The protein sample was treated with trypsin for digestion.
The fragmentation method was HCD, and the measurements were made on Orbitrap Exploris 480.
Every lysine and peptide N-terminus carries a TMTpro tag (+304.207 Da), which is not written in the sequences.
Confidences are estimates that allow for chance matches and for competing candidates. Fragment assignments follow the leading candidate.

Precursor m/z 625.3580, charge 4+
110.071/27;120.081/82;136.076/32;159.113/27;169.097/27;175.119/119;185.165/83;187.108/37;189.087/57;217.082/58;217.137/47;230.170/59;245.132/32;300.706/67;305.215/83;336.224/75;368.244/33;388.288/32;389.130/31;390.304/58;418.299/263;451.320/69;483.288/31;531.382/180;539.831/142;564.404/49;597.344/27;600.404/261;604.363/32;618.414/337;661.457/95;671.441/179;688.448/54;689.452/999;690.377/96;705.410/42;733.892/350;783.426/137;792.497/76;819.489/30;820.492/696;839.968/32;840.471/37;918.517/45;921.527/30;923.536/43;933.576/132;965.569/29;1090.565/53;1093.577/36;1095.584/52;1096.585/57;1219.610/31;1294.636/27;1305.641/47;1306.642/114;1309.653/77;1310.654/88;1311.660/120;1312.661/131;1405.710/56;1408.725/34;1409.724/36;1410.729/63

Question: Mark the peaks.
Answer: 159.11 [int(VS-CO)]; 169.10 [int(VS-H2O)]; 175.12 [y1]; 187.11 [int(VS)]; 189.09 [int(SE-CO)]; 217.08 [int(SE)]; 217.14 [int(ML-CO)]; 245.13 [int(ML)]; 305.22 [whole tag]; 368.24 [y3++]; 389.13 [int(SEGD)]; 390.30 [a1]; 418.30 [b1]; 483.29 [y5++]; 531.38 [b2]; 539.83 [y6++]; 597.34 [y7++]; 600.40 [b3-H2O]; 618.41 [b3]; 661.46 [a4]; 671.44 [b4-H2O]; 689.45 [b4]; 690.38 [y9++]; 733.89 [y10++]; 783.43 [y11++]; 792.50 [a5]; 820.49 [b5]; 839.97 [y12++]; 840.47 [y12++ iso1]; 933.58 [b6]; 965.57 [y5]

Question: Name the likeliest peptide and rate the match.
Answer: LLSAMLVSEGDLTEQKR
Estimated confidence: 99%